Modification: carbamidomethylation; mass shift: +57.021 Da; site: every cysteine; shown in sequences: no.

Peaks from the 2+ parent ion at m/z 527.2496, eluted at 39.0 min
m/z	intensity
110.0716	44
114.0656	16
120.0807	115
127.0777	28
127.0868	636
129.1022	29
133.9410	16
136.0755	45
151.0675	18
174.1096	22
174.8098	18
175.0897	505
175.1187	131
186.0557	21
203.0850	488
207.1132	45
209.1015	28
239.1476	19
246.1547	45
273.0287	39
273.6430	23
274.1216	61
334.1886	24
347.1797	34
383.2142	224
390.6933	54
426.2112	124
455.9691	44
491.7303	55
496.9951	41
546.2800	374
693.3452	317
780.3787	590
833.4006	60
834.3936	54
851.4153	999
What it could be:
1. AMASFYHAR [confident, 99%]
PTMs: none
Intensity explained: 81%
Protein match: LRP2-binding protein (LRP2BP, Q9P2M1)
Organism: Homo sapiens
Order taken from the database: none
Labelled peaks: 175.12 [y1], 246.15 [y2], 383.21 [y3], 546.28 [y4], 273.64 [y4(2+)], 693.35 [y5], 347.18 [y5(2+)], 780.38 [y6], 390.69 [y6(2+)], 851.42 [y7], 426.21 [y7(2+)], 491.73 [y8(2+)], 203.09 [b2], 274.12 [b3], 833.40 [y7-18], 834.39 [y7-17], 175.09 [a2], 209.10 [int HA], 110.07 [Imm-H], 120.08 [Imm-F], 136.08 [Imm-Y]

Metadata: Organism of origin: Homo sapiens. Frag. method: HCD.